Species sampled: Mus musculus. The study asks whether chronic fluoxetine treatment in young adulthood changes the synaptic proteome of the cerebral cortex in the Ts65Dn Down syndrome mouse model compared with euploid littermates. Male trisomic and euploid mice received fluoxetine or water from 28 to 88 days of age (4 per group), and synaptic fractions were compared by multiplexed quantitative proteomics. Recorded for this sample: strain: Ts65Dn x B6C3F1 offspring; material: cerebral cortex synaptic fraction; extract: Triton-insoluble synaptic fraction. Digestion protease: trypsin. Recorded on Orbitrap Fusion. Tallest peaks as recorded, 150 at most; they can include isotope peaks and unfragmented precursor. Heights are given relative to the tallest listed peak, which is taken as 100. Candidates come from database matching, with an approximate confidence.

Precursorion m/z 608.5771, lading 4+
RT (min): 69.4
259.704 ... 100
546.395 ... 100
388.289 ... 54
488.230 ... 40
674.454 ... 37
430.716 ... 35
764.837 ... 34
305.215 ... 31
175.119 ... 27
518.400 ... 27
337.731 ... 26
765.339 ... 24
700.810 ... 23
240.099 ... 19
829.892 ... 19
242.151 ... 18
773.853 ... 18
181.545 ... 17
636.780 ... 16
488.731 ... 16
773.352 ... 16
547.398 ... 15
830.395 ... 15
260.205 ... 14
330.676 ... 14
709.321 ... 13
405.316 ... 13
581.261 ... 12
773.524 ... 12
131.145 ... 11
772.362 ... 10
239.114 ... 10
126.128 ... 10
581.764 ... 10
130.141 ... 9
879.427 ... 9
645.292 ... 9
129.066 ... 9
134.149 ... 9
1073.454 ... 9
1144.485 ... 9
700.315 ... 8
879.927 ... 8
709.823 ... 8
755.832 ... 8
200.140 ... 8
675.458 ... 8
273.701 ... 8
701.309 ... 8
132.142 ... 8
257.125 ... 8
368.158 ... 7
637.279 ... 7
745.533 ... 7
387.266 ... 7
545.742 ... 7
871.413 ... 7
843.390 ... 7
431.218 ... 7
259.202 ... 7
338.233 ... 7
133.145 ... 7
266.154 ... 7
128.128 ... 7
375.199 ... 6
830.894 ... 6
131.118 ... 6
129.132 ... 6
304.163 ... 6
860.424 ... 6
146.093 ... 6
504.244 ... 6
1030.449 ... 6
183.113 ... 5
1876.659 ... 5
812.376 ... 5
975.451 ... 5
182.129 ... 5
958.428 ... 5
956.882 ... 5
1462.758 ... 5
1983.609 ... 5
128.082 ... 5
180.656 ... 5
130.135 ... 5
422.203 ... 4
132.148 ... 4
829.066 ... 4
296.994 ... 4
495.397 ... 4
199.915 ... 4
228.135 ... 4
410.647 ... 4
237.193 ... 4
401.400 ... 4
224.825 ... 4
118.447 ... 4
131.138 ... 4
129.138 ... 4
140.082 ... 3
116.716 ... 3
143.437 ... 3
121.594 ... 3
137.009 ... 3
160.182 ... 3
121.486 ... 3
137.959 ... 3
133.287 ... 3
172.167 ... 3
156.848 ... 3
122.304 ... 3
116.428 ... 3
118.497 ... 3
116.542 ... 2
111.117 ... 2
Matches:
1. K[TMTpro]IQVLQQQADDAEERAER - 99%
Modifications: a TMTpro tag on K1 | Cleavages seen: 15 of 17 | Precursor neutral mass: 2430.279 Da | Residues whose order the peaks leave open: K1-I2, A12-E13
Matched peaks: reporter ion = 126.128, reporter ion = 128.128, reporter ion = 129.132, reporter ion = 129.138, reporter ion = 130.135, reporter ion = 130.141, reporter ion = 131.138, reporter ion = 131.145, reporter ion = 132.142, reporter ion = 132.148, reporter ion = 133.145, reporter ion = 134.149, y1 = 175.119, internal QV-CO = 200.140, internal QV = 228.135, internal IQ = 242.151, internal QQ = 257.125, y4 2+ = 266.154, b2 2+ = 273.701, y2 = 304.163, cleaved tag = 305.215, y5 2+ = 330.676, b3 2+ = 337.731, b3 2+ isotope = 338.233, y3 = 375.199, b4 2+ = 387.266, a1 = 405.316, y7-NH3 2+ = 422.203, y7 2+ = 430.716, y7 2+ isotope = 431.218, y8 2+ = 488.230, y8 2+ isotope = 488.731, a2 = 518.400, y9 2+ = 545.742, b2 = 546.395, b2 isotope = 547.398, y10 2+ = 581.261, y10 2+ isotope = 581.764, y11-NH3 2+ = 636.780, y11-NH3 2+ isotope = 637.279, y11 2+ = 645.292, b3 = 674.454, b3 isotope = 675.458, y12-H2O 2+ = 700.315, y12-NH3 2+ = 700.810, y12-NH3 2+ isotope = 701.309, y12 2+ = 709.321, y12 2+ isotope = 709.823, a4 = 745.533, y13-NH3 2+ = 764.837, y13-NH3 2+ isotope = 765.339, y6-NH3 = 772.362, y13 2+ = 773.352, b4 = 773.524, y13 2+ isotope = 773.853, y14 2+ = 829.892, y14 2+ isotope = 830.395, y14 2+ 2nd isotope = 830.894, y7-NH3 = 843.390, y7 = 860.424, y15 2+ = 879.427, y15 2+ isotope = 879.927, y8-NH3 = 958.428, y8 = 975.451, y9-NH3 = 1073.454, y10-NH3 = 1144.485